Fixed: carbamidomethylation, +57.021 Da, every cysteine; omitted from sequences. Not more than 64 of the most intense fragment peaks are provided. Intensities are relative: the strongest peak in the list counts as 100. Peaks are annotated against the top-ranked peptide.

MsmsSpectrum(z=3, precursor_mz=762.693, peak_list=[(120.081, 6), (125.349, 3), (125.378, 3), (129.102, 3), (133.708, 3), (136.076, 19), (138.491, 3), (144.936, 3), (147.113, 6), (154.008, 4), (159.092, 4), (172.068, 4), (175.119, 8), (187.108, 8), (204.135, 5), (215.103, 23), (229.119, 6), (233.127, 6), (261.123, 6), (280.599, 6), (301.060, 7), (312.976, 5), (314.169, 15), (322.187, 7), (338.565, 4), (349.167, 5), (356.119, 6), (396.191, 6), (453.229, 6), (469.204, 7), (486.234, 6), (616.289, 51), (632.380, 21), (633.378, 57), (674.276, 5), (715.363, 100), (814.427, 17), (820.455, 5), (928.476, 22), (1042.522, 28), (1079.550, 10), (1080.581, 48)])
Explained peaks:
- y1 +R, 175.119
- y2 +F, 322.187
- y3 +M, 453.229
- y4 +Y, 616.289
- y5 +V, 715.363
- y6 +V, 814.427
- y7 +N, 928.476
- y8 +N, 1042.522
- b2 +GN, 172.068
- b5 +SNL, 486.234
- b4-NH3, 356.119
- b5-NH3, 469.204
- internal VE, 229.119
- F immonium, 120.081
- Y immonium, 136.076
Best candidate: GNSNLVVENADMNNVVYMFR
How sure: confident, 99%
Modifications: none | Elemental formula: C97H152N28O32S2 | Calculated monoisotopic mass: 2285.0569 Da | Organism: Trichoplusia ni | Observed mass: 2285.057 Da | Order not fixed by the main ion series: G1-N2, S3-L5, V6-M12

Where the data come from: The study's record names Spodoptera frugiperda and Trichoplusia ni. Recorded for this sample: strain: High Five; material: cells; extract: tryptic peptides, high pH reversed-phase prefractionated; method: MaxQuant Andromeda peak list, HCD FTMS. Proteins were subjected to digestion with trypsin. Fragment m/z values are singly charged equivalents where a charge could be assigned, and as recorded otherwise.